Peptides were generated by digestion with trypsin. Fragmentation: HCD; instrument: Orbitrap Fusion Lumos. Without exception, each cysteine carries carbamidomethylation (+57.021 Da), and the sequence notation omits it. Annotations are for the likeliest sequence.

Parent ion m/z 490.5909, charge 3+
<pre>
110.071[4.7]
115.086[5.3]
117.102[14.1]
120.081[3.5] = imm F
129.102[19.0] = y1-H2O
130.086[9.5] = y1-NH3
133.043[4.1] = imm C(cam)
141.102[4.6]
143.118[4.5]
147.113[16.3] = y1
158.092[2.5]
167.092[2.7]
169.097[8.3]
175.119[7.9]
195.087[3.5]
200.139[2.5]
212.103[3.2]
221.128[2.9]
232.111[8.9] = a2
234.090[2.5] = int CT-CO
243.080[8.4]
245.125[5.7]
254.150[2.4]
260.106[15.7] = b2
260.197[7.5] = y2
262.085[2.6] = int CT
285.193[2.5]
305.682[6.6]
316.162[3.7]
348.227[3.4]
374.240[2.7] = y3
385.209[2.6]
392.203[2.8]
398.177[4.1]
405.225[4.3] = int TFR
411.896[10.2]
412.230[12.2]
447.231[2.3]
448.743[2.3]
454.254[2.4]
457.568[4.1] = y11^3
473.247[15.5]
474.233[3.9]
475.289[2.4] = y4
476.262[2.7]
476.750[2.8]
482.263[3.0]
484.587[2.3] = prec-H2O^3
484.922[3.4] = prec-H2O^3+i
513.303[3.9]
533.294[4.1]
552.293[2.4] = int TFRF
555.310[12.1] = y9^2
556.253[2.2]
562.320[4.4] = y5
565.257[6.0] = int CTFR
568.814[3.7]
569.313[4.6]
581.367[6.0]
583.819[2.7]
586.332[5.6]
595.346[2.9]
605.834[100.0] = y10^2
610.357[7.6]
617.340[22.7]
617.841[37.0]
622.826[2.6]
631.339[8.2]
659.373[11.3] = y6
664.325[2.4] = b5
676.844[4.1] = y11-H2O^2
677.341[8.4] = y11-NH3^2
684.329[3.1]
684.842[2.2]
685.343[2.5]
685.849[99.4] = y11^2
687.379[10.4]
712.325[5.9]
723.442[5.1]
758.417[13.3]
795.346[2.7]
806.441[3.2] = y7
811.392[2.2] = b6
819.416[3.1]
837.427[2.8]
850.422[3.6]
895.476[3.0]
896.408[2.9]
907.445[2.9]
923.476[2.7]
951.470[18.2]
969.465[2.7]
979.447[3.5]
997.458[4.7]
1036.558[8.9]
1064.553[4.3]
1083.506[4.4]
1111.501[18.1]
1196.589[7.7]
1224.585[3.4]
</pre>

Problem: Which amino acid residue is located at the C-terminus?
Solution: K = lysine.

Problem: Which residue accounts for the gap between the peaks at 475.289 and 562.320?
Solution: The gap amounts to 87.031; the matching residue is serine (S) at residue mass 87.032.

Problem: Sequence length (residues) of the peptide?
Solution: Its length is 12 residues.

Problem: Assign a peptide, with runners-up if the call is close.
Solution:
- VCTFRFPSTNIK (99%)